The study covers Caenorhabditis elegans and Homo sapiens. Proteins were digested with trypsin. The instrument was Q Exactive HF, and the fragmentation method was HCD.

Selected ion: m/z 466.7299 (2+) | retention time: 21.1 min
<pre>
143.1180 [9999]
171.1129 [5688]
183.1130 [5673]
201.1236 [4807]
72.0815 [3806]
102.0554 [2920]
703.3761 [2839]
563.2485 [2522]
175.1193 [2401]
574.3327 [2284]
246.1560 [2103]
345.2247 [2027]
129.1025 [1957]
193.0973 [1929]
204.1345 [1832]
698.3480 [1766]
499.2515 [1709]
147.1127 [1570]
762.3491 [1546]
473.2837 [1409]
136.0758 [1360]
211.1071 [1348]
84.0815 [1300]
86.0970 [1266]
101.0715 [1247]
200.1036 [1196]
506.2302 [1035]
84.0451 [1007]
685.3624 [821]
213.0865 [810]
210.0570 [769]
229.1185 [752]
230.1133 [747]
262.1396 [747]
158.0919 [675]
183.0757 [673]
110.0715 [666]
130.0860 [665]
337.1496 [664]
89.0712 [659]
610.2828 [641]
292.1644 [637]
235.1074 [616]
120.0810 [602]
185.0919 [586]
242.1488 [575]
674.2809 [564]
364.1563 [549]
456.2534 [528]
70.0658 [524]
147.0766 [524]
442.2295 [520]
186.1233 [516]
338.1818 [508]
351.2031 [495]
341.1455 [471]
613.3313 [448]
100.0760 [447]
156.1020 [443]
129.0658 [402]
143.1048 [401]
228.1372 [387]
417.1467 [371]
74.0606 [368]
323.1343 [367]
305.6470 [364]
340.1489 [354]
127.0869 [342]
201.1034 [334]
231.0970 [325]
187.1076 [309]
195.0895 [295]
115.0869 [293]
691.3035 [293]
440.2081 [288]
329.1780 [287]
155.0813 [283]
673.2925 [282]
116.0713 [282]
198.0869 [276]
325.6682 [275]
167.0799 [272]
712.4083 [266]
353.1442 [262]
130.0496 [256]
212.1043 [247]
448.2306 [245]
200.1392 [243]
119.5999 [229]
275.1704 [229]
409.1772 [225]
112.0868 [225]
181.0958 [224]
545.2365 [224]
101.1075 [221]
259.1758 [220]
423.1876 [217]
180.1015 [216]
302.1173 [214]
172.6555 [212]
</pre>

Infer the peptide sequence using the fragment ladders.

Neutral precursor mass: 931.445 Da, from m/z 466.7299 at charge 2+.

y-ion series, C-terminus onward, starting at 19.018 (water plus a proton):
y1 147.1127: +128.0949 = K
y2 262.1396: +115.0269 = D
y3 409.1772: +147.0376 = M(+15.99)
y4 506.2302: +97.0530 = P
y5 563.2485: +57.0183 = G
y6 691.3035: +128.0550 = Q
y7 762.3491: +71.0456 = A
Remainder from the last y ion to MH+: 170.10 = a gap that may be A + V, or G + L/I (this step gives no order)

b ladder as read from the N-terminus, with a proton (1.007) as the base:
b2 171.1129: +170.1056 = a gap that may be A + V, or G + L/I (this step gives no order)
b3 242.1488: +71.0359 = A

Combined: [gap 170.1056]AQGPM[+15.9949]DK. These steps give only the mass of each gap.

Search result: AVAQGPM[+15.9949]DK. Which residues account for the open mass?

AV accounts for the 170.1056 gap (calc. 170.106).
Calculated mass 931.443 Da; observed 931.445 Da.

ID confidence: 0.95
Next best: AVAQGP[+15.9949]MDK (prob. 0.05)
Explained peaks (best match): y1 = 147.1127; y2 = 262.1396; y3 = 409.1772; y4 = 506.2302; y5 = 563.2485; y6 = 691.3035; y7 = 762.3491; b2 = 171.1129; b3 = 242.1488; y1-H2O = 129.1025; y1-NH3 = 130.0860; y4-CH4SO = 442.2295; y5-CH4SO = 499.2515; y5-H2O = 545.2365; y6-H2O = 673.2925; y6-NH3 = 674.2809; y6-H2O^2 = 337.1496; y7-CH4SO = 698.3480; a2 = 143.1180; int(GPM[+15.9949]) = 302.1173; int(GPM[+15.9949]D) = 417.1467; imm(P) = 70.0658; imm(V) = 72.0815; imm(Q-NH3) = 84.0451; imm(K-NH3) = 84.0815; imm(Q) = 101.0715; imm(K) = 101.1075